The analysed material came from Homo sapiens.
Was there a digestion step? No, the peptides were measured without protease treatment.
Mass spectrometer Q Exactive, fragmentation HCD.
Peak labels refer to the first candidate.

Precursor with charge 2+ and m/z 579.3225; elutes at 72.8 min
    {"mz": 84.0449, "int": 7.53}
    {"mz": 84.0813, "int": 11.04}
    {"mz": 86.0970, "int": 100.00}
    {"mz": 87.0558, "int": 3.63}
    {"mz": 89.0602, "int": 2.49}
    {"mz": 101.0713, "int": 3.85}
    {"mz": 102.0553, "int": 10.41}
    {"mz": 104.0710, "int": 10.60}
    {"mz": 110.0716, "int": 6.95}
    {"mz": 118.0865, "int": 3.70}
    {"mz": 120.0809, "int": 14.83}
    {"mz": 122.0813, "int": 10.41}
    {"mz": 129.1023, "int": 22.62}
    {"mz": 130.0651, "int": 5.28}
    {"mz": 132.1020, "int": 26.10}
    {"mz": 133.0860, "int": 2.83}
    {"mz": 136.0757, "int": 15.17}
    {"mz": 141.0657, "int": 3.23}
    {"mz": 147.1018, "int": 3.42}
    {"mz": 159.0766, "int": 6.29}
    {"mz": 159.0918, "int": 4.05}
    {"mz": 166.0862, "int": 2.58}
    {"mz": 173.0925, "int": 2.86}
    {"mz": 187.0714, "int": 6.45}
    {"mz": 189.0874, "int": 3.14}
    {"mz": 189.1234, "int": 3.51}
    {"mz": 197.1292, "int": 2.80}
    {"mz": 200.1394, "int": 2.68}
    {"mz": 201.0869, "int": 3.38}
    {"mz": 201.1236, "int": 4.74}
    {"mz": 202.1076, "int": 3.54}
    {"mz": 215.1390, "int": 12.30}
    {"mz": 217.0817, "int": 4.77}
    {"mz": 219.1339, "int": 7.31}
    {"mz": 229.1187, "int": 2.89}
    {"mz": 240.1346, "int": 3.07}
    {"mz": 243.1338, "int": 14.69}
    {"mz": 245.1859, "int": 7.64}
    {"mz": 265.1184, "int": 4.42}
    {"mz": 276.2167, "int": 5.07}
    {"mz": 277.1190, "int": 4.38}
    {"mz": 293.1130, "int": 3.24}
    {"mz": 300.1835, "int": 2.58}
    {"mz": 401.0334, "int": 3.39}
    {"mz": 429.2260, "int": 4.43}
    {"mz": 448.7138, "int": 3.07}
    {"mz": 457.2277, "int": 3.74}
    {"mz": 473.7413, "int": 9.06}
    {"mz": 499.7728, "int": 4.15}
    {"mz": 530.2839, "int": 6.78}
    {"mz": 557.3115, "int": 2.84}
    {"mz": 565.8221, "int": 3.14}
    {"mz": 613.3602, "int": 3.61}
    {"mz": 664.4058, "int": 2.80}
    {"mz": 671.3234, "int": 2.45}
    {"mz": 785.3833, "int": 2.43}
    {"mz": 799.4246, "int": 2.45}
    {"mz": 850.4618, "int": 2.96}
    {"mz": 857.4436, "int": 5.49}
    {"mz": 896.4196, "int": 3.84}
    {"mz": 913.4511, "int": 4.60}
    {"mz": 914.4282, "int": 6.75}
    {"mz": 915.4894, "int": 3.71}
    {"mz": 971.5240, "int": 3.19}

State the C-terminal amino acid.
Leucine or isoleucine (L/I)

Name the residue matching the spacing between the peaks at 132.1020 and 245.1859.
The distance between the peaks is 113.0839, which fits the residue mass of leucine or isoleucine (L/I), 113.0841.

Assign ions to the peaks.
* 132.1020 = y1+
* 245.1859 = y2+
* 915.4894 = y7+
* 243.1338 = b2+
* 557.3115 = b4+
* 913.4511 = b7+
* 457.2277 = b7++
* 896.4196 = b7-NH3+
* 448.7138 = b7-NH3++
* 215.1390 = a2+
* 84.0449 = immonium E-H2O
* 84.0813 = immonium K-NH3
* 86.0970 = immonium L/I
* 87.0558 = immonium N
* 101.0713 = immonium Q
* 102.0553 = immonium E
* 159.0918 = immonium W

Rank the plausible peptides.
{"LEKWQNNLL": "very strong, 98%"}

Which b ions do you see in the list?
b2, b4 and b7.

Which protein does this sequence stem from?
Small ribosomal subunit protein uS8 (RPS15A, P62244), residues 86 to 94.